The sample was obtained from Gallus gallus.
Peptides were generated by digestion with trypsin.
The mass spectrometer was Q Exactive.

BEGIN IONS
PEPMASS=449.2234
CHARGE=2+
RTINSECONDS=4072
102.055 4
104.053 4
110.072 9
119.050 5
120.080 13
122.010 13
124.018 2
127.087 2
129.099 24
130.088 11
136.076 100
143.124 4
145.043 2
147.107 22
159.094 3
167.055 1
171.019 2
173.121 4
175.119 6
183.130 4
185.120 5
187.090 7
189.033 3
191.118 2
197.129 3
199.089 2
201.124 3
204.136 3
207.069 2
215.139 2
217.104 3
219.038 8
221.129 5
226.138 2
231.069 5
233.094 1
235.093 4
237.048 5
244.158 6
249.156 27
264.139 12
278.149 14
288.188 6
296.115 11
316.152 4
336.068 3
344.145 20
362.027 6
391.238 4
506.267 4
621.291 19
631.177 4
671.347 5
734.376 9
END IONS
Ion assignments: 391.238 y3, 506.267 y4, 621.291 y5, 734.376 y6, 130.088 y1-NH3, 344.145 internal IDD, 104.053 immonium M, 136.076 immonium Y
Peptide call: YIDDLMK [0.99]
Modified residues: none | Molecular formula: C40H64N8O13S | Calculated mass: 896.4314 Da | Share of listed intensity explained: 38% | Bonds covered: 4 of 6 | Source protein: IQ motif containing GTPase activating protein 3 (IQGAP1, A0A8V0WZC4) | Taxon: Gallus gallus | Stretches of unproven order: L5-K7